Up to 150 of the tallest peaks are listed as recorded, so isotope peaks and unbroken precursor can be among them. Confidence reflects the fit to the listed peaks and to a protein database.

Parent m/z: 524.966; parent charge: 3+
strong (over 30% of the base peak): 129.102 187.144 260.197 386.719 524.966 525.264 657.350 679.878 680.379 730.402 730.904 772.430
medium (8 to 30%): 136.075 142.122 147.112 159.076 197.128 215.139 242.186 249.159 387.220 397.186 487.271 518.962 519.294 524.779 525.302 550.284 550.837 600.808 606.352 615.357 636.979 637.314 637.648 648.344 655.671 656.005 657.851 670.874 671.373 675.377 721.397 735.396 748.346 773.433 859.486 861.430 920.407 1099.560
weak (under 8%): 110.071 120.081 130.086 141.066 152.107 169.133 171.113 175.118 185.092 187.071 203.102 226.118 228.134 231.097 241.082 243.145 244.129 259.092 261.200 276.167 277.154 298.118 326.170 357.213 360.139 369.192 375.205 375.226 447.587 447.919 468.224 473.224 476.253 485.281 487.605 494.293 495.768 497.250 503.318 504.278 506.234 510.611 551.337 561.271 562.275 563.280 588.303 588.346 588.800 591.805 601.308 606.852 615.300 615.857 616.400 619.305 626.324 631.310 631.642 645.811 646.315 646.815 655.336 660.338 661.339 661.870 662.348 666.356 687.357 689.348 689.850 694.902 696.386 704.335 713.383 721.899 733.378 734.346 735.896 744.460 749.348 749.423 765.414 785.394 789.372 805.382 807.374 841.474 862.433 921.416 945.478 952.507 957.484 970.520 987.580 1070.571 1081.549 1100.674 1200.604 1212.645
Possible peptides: {"LTEELKDQLKDLK": 0.99}
Chemical formula: C69H121N17O24; Cleavages seen: 12 of 12; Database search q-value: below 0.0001; Source protein: Uveal autoantigen with coiled-coil domains and ankyrin repeats (UACA, Q9BZF9); Protein's organism: Homo sapiens
Assigned peaks:
730.40,y12^2
679.88,y11^2
260.20,y2
730.90,y12^2 13C
657.35,b11^2
129.10,y1-H2O
187.14,a2
524.97,p^3
680.38,y11^2 13C
670.87,y11-H2O^2
215.14,b2
671.37,y11-H2O^2 13C
657.85,b11^2 13C
525.30,p^3 13C
147.11,y1
550.84,y9^2
615.36,y10^2
859.49,y7
648.34,b11-H2O^2
487.27,y12^3
721.40,y12-H2O^2
518.96,p-H2O^3
606.35,y10-H2O^2
197.13,b2-H2O
519.29,p-H2O^3 13C
242.19,y2-H2O
987.58,y8
615.86,y10^2 13C
231.10,int. TE
360.14,int. TEE
487.61,y12^3 13C
841.47,y7-H2O
130.09,y1-NH3
503.32,y4
473.22,b4
721.90,y12-H2O^2 13C
744.46,y6
494.29,y8^2
375.23,y3
244.13,int. KD
606.85,y10-H2O^2 13C
696.39,b6-H2O
259.09,int. EE
616.40,y5
203.10,int. TE-CO
551.34,y9^2 13C
326.17,b3-H2O
957.48,b8
1070.57,b9
1100.67,y9
261.20,y2 13C
241.08,int. EE-H2O
357.21,y3-H2O

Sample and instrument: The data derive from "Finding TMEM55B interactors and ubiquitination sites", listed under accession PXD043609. The sample was sourced from Homo sapiens. Sample details: strain: U2OS; material: cells; genotype: overexpression of TMEM55B-GFP; extract: GFP immunoprecipitation, gel bands. The peptides result from digestion with trypsin. Fragmentation: HCD; instrument: Orbitrap Fusion Lumos.